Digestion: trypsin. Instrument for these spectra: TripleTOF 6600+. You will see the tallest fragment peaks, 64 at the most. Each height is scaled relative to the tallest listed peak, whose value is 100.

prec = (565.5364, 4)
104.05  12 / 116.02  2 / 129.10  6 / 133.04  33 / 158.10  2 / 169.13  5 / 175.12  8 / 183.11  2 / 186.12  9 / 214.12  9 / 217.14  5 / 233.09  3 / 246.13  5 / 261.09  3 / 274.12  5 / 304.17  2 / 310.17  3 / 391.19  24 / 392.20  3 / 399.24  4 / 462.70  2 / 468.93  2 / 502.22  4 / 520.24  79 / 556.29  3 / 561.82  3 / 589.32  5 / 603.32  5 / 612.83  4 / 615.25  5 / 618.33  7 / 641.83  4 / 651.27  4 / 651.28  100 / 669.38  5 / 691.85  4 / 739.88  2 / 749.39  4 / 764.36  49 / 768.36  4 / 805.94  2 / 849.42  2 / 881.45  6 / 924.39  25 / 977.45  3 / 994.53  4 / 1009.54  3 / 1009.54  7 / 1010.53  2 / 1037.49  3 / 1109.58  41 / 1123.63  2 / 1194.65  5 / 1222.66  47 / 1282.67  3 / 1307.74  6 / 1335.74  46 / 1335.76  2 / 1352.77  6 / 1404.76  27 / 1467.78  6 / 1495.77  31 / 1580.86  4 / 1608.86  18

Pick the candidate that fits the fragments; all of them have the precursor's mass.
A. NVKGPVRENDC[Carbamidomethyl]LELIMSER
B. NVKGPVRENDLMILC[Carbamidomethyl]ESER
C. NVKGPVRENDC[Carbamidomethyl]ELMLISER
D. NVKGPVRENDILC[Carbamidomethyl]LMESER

D

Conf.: almost certain
Fragment matches: 651.28 [y5] | 520.24 [y4] | 764.36 [y6] | 1222.66 [b11] | 1335.74 [b12] | 1109.58 [b10] | 133.04 [imm C(cam)] | 1495.77 [b13] | 924.39 [y7] | 391.19 [y3] | 1608.86 [b14] | 104.05 [imm M] | 214.12 [b2] | 186.12 [a2] | 175.12 [y1] | 1467.78 [a13] | 1307.74 [a12] | 246.13 [int LC[Carbamidomethyl]-28] | 603.32 [b11-17^2] | 274.12 [int LC[Carbamidomethyl]] | 1580.86 [a14] | 502.22 [y4-18] | 399.24 [b4] | 1037.49 [y8] | 261.09 [int ME] | 304.17 [y2] | 462.70 [y7^2] | 739.88 [b13-17^2]